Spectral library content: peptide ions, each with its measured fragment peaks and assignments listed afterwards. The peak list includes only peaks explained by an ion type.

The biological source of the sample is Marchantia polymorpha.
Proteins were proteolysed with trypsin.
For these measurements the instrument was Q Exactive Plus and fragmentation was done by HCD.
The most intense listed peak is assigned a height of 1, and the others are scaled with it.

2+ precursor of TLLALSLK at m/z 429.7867
(129.102 m/z, 0.05) = y1-H2O
(130.086 m/z, 0.02) = y1-NH3
(147.112 m/z, 0.06) = y1
(157.133 m/z, 0.02) = int(LA-CO)
(173.128 m/z, 0.02) = int(LS-CO)
(185.129 m/z, 0.04) = int(LA)
(187.144 m/z, 1.00) = a2
(201.123 m/z, 0.02) = int(LS)
(215.139 m/z, 0.26) = b2
(254.150 m/z, 0.02) = int(ALS-H2O)
(260.196 m/z, 0.05) = y2
(272.160 m/z, 0.03) = int(ALS)
(298.212 m/z, 0.03) = int(LLA)
(328.222 m/z, 0.01) = b3
(329.220 m/z, 0.01) = y3-H2O
(347.228 m/z, 0.09) = y3
(385.244 m/z, 0.06) = int(LALS)
(460.311 m/z, 0.08) = y4
(531.348 m/z, 0.18) = y5
(626.421 m/z, 0.02) = y6-H2O
(644.432 m/z, 0.57) = y6
(757.516 m/z, 0.03) = y7
Assignment confidence: high

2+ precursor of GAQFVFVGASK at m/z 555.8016
(101.071 m/z, 1.00) = a2
(120.081 m/z, 0.73) = F immonium
(129.066 m/z, 0.40) = b2
(129.102 m/z, 0.88) = y1-H2O
(130.086 m/z, 0.19) = y1-NH3
(147.112 m/z, 0.33) = y1
(157.097 m/z, 0.14) = int(VG)
(198.087 m/z, 0.08) = int(GAS-H2O)
(200.103 m/z, 0.06) = int(AQ)
(216.098 m/z, 0.14) = int(GAS)
(216.134 m/z, 0.05) = y2-H2O
(219.150 m/z, 0.07) = int(FV-CO)
(228.134 m/z, 0.07) = int(VGA)
(234.143 m/z, 0.17) = y2
(247.143 m/z, 0.10) = int(FV)
(248.139 m/z, 0.05) = int(QF-CO)
(257.124 m/z, 0.39) = b3
(276.133 m/z, 0.21) = int(QF)
(304.164 m/z, 0.05) = int(FVG)
(305.180 m/z, 0.08) = y3
(347.171 m/z, 0.05) = int(AQF)
(362.202 m/z, 0.35) = y4
(375.201 m/z, 0.05) = int(QFV)
(376.196 m/z, 0.06) = a4
(394.213 m/z, 0.06) = int(FVF)
(404.191 m/z, 0.10) = b4
(461.270 m/z, 0.24) = y5
(482.768 m/z, 0.30) = y9-H2O++
(608.339 m/z, 0.57) = y6
(707.407 m/z, 0.47) = y7
(854.474 m/z, 0.50) = y8
(965.499 m/z, 0.12) = y9-NH3
(982.526 m/z, 0.08) = y9
Assignment confidence: high

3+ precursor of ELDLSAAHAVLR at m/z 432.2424
(102.055 m/z, 0.12) = a1
(110.071 m/z, 0.21) = H immonium
(131.081 m/z, 0.11) = int(SA-CO)
(141.065 m/z, 0.09) = int(SA-H2O)
(143.118 m/z, 0.07) = int(AV-CO)
(158.092 m/z, 0.04) = y1-NH3
(159.076 m/z, 0.12) = int(SA)
(171.112 m/z, 0.03) = int(AV)
(173.128 m/z, 0.05) = int(LS-CO)
(175.118 m/z, 0.24) = y1
(181.108 m/z, 0.03) = int(AH-CO)
(183.112 m/z, 0.11) = int(LS-H2O)
(185.164 m/z, 0.11) = int(VL-CO)
(201.123 m/z, 0.68) = int(LS)
(209.103 m/z, 0.08) = int(AH)
(213.159 m/z, 0.04) = int(VL)
(215.138 m/z, 0.68) = a2
(225.122 m/z, 0.28) = b2-H2O
(229.117 m/z, 0.20) = int(LD)
(243.133 m/z, 0.16) = b2
(280.139 m/z, 0.05) = int(AAH)
(288.202 m/z, 0.07) = y2
(298.138 m/z, 0.07) = int(DLS-H2O)
(298.186 m/z, 0.58) = y5++
(316.149 m/z, 0.05) = int(DLS)
(333.705 m/z, 0.25) = y6++
(340.150 m/z, 0.11) = b3-H2O
(351.174 m/z, 0.02) = int(AAHA)
(367.171 m/z, 0.05) = int(SAAH)
(369.223 m/z, 0.33) = y7++
(387.187 m/z, 0.02) = int(DLSA)
(387.270 m/z, 0.14) = y3
(403.733 m/z, 0.06) = y8-H2O++
(412.739 m/z, 1.00) = y8++
(458.307 m/z, 0.46) = y4
(460.276 m/z, 0.04) = y9-H2O++
(469.281 m/z, 0.26) = y9++
(517.787 m/z, 0.07) = y10-H2O++
(526.794 m/z, 0.29) = y10++
(595.365 m/z, 0.33) = y5
(666.404 m/z, 0.28) = y6
(737.439 m/z, 0.12) = y7
(824.471 m/z, 0.27) = y8
Assignment confidence: high

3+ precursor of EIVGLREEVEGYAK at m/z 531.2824
(102.055 m/z, 0.06) = a1
(129.102 m/z, 0.17) = y1-H2O
(130.086 m/z, 0.09) = y1-NH3
(136.075 m/z, 0.17) = Y immonium
(143.117 m/z, 0.02) = int(GL-CO)
(147.112 m/z, 0.17) = y1
(157.097 m/z, 0.02) = int(VG)
(171.113 m/z, 0.01) = int(GL)
(193.097 m/z, 0.02) = int(GY-CO)
(200.139 m/z, 0.03) = y2-H2O
(201.123 m/z, 0.02) = y2-NH3
(215.138 m/z, 0.42) = a2
(218.149 m/z, 0.15) = y2
(221.092 m/z, 0.01) = int(GY)
(225.123 m/z, 0.07) = b2-H2O
(229.118 m/z, 0.01) = int(EV)
(243.133 m/z, 0.08) = b2
(324.191 m/z, 0.06) = b3-H2O
(327.213 m/z, 0.02) = int(GLR)
(350.134 m/z, 0.01) = int(EGY)
(381.213 m/z, 0.08) = y3
(415.191 m/z, 0.01) = int(REE)
(438.233 m/z, 0.09) = y4
(450.574 m/z, 0.02) = y12+++
(456.253 m/z, 0.01) = int(GLRE)
(540.768 m/z, 0.14) = y9++
(549.264 m/z, 0.02) = y5-H2O
(567.275 m/z, 0.09) = y5
(597.310 m/z, 0.09) = y10++
(616.814 m/z, 0.05) = y11-H2O++
(625.820 m/z, 1.00) = y11++
(666.346 m/z, 0.06) = y6
(675.354 m/z, 0.62) = y12++
(731.894 m/z, 0.02) = y13++
(779.438 m/z, 0.01) = b7-H2O
(908.482 m/z, 0.06) = b8-H2O
(924.424 m/z, 0.02) = y8
Assignment confidence: high

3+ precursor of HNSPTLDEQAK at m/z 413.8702
(101.071 m/z, 0.14) = Q immonium
(102.055 m/z, 0.23) = E immonium
(110.071 m/z, 0.56) = H immonium
(129.102 m/z, 0.76) = y1-H2O
(130.086 m/z, 0.18) = y1-NH3
(147.113 m/z, 0.35) = y1
(185.091 m/z, 0.06) = int(SP)
(200.102 m/z, 0.05) = int(QA)
(201.123 m/z, 0.07) = y2-NH3
(202.083 m/z, 0.08) = int(NS)
(217.081 m/z, 0.07) = int(DE-CO)
(218.149 m/z, 0.25) = y2
(229.117 m/z, 0.09) = int(LD)
(235.083 m/z, 0.05) = b2-NH3
(245.076 m/z, 0.10) = int(DE)
(252.109 m/z, 0.46) = b2
(260.118 m/z, 0.11) = b5-H2O++
(321.131 m/z, 0.13) = b3-H2O
(328.199 m/z, 0.07) = y3-H2O
(329.183 m/z, 0.15) = y3-NH3
(339.140 m/z, 0.76) = b3
(346.209 m/z, 0.10) = y3
(373.134 m/z, 0.20) = int(DEQ)
(407.867 m/z, 0.10) = prec-H2O+++
(444.169 m/z, 0.10) = int(DEQA)
(457.242 m/z, 0.14) = y4-H2O
(475.249 m/z, 0.25) = y4
(519.229 m/z, 0.48) = b5-H2O
(537.240 m/z, 0.46) = b5
(573.252 m/z, 0.07) = y5-NH3
(590.278 m/z, 1.00) = y5
(703.360 m/z, 0.41) = y6
Assignment confidence: high